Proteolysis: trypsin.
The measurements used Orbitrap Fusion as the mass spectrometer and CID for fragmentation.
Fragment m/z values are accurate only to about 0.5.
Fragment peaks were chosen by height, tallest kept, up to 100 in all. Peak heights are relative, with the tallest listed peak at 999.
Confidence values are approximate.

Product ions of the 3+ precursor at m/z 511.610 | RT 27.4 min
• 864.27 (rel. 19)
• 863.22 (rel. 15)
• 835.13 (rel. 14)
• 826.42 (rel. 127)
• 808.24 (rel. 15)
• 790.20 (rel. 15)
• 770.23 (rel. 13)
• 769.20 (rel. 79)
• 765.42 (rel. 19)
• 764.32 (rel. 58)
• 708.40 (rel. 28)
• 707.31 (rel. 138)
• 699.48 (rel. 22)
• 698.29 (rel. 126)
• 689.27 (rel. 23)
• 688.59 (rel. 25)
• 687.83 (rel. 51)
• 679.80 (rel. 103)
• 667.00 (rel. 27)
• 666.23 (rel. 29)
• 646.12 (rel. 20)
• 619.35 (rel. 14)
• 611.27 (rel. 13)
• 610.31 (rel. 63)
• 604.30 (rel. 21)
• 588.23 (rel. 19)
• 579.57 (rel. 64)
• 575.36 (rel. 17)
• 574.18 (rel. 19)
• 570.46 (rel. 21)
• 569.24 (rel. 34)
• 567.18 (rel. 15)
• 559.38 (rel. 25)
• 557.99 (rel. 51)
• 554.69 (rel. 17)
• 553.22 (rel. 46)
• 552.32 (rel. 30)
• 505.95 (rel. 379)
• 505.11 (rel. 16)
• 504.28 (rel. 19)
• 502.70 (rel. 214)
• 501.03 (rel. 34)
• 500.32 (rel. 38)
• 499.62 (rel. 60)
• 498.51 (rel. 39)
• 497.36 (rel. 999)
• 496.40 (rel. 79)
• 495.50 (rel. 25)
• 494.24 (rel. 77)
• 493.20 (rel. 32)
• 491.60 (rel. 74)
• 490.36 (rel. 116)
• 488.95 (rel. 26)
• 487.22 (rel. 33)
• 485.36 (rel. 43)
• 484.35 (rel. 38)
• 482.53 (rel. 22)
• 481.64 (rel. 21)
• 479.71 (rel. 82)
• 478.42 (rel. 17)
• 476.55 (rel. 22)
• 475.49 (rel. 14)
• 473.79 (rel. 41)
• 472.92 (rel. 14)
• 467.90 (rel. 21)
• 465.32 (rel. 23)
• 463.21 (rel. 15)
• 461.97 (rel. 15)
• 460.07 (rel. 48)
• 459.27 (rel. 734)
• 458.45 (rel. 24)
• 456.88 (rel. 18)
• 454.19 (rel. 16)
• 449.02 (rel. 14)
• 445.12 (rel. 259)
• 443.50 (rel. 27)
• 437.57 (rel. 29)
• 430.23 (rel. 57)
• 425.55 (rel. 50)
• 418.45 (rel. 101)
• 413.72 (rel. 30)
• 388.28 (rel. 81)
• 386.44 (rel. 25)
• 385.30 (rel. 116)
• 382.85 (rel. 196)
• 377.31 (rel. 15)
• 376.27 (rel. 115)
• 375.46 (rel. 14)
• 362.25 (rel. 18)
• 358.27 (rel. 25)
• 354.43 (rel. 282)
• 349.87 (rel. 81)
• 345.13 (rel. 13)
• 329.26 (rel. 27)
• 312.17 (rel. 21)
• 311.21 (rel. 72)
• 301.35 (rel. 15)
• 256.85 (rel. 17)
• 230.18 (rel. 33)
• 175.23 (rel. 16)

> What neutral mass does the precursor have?
1531.808 Da = 3 × (m/z − 1.00728).

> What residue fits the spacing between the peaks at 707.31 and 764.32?
The spacing of 57.01 matches glycine (G), whose residue mass is 57.02.

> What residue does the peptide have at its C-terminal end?
R = arginine.

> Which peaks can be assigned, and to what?
349.87: b6²⁺, 358.27: b2, 376.27: b7-H2O²⁺, 382.85: y8²⁺, 385.30: b7²⁺, 418.45: y9²⁺, 494.24: b4-H2O, 502.70: y11-NH3²⁺ or y11-H2O²⁺, 505.95: precursor-H2O³⁺, 553.22: y5, 569.24: b5, 610.31: y6, 611.27: y6 iso1, 679.80: b14²⁺, 698.29: b6, 699.48: b6 iso1, 707.31: y7, 708.40: y7 iso1, 764.32: y8, 765.42: y8 iso1, 826.42: b8

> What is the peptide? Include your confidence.
[+229.1629]-AGPGGEAGPGGALHR, confident, 99%

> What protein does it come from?
Zinc finger protein 219 (ZNF219, Q9P2Y4), residues 633 to 647.

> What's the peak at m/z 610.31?
Assignment for m/z 610.31: y6, i.e. the last 6 residues (GGALHR), charge 1+.

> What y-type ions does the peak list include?
y5, y6, y7, y8 and y9.